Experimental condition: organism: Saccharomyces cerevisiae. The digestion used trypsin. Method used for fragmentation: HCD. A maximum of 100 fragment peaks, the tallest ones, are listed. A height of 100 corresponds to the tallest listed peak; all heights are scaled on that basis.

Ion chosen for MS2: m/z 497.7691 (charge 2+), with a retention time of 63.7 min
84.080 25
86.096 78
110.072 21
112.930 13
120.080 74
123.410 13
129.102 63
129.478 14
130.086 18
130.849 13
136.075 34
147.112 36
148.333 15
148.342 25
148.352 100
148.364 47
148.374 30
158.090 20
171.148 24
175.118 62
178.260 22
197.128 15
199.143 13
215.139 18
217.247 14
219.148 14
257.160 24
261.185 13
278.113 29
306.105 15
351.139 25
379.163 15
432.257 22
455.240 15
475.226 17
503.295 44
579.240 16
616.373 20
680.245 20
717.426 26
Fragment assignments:
175.118 → y1 +R
503.295 → y4 +LTN
616.373 → y5 +I
717.426 → y6 +T
278.113 → b2 +YN
379.163 → b3 +T
158.090 → y1-NH3
475.226 → b4-NH3
86.096 → L/I immonium
136.075 → Y immonium
Top hit: YNTILTNR
How sure: 0.35
Also possible: YNTLAAVSR - 0.25
Different peptides fit this precursor.
Neutral mass: 993.524 Da